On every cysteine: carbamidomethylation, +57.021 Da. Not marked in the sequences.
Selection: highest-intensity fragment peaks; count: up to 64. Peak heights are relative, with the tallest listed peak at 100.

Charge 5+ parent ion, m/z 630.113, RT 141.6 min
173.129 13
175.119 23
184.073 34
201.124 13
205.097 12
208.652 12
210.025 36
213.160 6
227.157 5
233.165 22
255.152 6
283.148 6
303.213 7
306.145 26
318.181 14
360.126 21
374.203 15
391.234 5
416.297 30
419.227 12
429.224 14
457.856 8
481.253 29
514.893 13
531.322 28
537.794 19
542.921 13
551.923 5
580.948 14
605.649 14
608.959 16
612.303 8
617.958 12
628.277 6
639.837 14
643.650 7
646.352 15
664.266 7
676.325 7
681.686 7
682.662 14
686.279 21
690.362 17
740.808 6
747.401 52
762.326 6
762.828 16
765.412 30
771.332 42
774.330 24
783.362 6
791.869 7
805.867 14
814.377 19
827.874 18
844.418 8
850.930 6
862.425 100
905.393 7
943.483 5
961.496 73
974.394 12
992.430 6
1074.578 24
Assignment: NSERDATMSILDIGLLTGFIVDTDDLKR and a calcium ion in place of two protons (+37.947 Da), position not fixed by the fragments 0.90
Fragment ions: 173.129 internal SI-CO; 175.119 y1; 184.073 b2-H2O; 201.124 internal SI; 205.097 internal GF; 208.652 y3^2+; 213.160 internal IV; 303.213 y2; 306.145 internal TGF; 318.181 internal GFI; 374.203 y6^2+; 416.297 y3; 419.227 internal LTGF; 481.253 y8^2+; 531.322 y4; 537.794 y9^2+; 639.837 y11^2+; 643.650 y17^3+; 646.352 y5; 686.279 b12^2+; 690.362 y12^2+; 747.401 y6; 762.326 b14-H2O^2+; 762.828 b14-NH3^2+; 771.332 b14^2+; 774.330 b7; 827.874 b15^2+; 844.418 y7-H2O; 862.425 y7; 943.483 y8-H2O; 961.496 y8; 974.394 b9-H2O; 1074.578 y9

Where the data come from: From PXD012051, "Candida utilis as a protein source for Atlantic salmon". The biological source of the sample is Salmo salar. The digesting enzyme was trypsin. These spectra were measured on Q Exactive.